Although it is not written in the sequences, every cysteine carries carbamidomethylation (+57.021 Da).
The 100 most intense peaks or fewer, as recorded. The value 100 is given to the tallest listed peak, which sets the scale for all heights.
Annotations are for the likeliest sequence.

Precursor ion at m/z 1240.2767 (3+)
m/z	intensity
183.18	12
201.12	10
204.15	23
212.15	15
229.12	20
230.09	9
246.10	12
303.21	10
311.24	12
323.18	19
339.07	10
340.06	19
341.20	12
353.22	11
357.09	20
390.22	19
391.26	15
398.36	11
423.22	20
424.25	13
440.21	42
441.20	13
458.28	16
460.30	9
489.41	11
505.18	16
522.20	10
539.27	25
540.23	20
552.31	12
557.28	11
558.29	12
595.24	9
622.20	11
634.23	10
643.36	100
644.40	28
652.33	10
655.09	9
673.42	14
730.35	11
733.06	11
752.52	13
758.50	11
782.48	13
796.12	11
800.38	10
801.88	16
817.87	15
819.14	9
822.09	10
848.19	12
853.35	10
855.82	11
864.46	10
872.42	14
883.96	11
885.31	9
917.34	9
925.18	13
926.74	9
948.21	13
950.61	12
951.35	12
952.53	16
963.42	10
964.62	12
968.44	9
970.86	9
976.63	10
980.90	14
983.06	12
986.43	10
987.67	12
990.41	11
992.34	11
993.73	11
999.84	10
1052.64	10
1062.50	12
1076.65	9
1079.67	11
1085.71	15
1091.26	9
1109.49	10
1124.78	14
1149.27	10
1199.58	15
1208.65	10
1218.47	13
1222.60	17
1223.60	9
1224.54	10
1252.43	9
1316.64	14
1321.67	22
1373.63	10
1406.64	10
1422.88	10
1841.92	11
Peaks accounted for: a(2) 201.12, y(2) 204.15, b(2) 229.12, y(3) 303.21, b(3) 357.09, y(4) 390.22, b(4)-18 440.21, b(4) 458.28, y(5) 489.41, b(5)-18 539.27, b(5) 557.28, y(7) 643.36, y(7)+i 644.40, b(6)-18 652.33, y(16)(2+) 730.35, y(8) 758.50, y(9) 872.42, y(13) 1218.47, y(20) 1841.92
Ranked matches:
* NNQTVLEQSIEATNHVVPITASGPGSSDNDPGVSVGK, 90%
PTMs: none | Elemental formula: C155H252N46O60 | Precursor mass error: +0.0 ppm | Intensity explained: 29% | Protein: Zinc fingers and homeoboxes protein 2 (Zhx2, Q8C0C0) | Residues whose order the peaks leave open: L6-V17, P18-A21, S22-P24, G25-D28, P31-G32, G36-K37

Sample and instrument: Organism(s): Mus musculus. The peptides result from digestion with trypsin. Fragment masses are of low resolution, good to about 0.5 m/z.